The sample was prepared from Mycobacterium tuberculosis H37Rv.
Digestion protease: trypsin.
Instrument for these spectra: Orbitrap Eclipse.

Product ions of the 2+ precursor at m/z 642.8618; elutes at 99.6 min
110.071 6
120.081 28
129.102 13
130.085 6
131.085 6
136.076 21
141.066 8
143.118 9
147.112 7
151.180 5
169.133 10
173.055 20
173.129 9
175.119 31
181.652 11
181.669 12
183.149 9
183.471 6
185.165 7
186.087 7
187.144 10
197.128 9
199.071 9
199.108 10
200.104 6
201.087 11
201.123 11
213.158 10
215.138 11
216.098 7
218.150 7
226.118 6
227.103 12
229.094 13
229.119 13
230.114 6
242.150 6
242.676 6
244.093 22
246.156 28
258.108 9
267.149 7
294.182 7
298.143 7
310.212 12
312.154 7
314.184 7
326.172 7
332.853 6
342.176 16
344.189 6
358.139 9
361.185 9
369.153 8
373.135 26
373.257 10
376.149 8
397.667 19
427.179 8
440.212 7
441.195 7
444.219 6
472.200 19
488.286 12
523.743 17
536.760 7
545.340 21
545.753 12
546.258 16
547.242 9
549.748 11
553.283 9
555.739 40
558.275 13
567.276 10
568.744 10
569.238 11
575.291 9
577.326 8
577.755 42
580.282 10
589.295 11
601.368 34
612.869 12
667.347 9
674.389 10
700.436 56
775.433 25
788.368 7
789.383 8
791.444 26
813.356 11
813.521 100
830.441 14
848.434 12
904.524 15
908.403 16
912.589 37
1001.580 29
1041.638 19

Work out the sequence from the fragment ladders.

Given a precursor m/z of 642.8618 and a charge of 2+, the neutral mass equals 1283.709 Da.

Reading the y ions from the C-terminus, with water plus a proton (19.018) as the start:
y1 175.119: +156.101 = R
y3 373.257: +198.138 = perhaps V + V
y4 488.286: +115.029 = D
y5 601.368: +113.082 = L/I
y6 700.436: +99.068 = V
y7 813.521: +113.085 = L/I
y8 912.589: +99.068 = V
y9 1041.638: +129.049 = E
MH+ minus the last y ion: 243.08 = a gap that could be D + Q, or E + N

b-ion ladder, read starting at the N-terminus, from a single proton (1.007):
b2 173.055: +172.048 = a gap that could be D + G
b3 244.093: +71.038 = A
b4 373.135: +129.042 = E
b5 472.200: +99.065 = V

The steps fix (172.048 Da)AEVLVLD(198.138 Da)R, where a mass stands for residues that they leave open. I and L are not distinguished.

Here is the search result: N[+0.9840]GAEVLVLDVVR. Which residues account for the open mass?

The gap of 172.048 is N[+0.9840]G, calculated 172.048.
The gap of 198.138 is VV, calculated 198.137.
The peptide's calculated mass is 1283.709 Da.

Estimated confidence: 0.99
Ions assigned: 175.119 is y1 | 373.257 is y3 | 488.286 is y4 | 601.368 is y5 | 700.436 is y6 | 813.521 is y7 | 912.589 is y8 | 1041.638 is y9 | 173.055 is b2 | 244.093 is b3 | 373.135 is b4 | 472.200 is b5 | 567.276 is b6-H2O | 216.098 is a3 | 258.108 is internal-GAE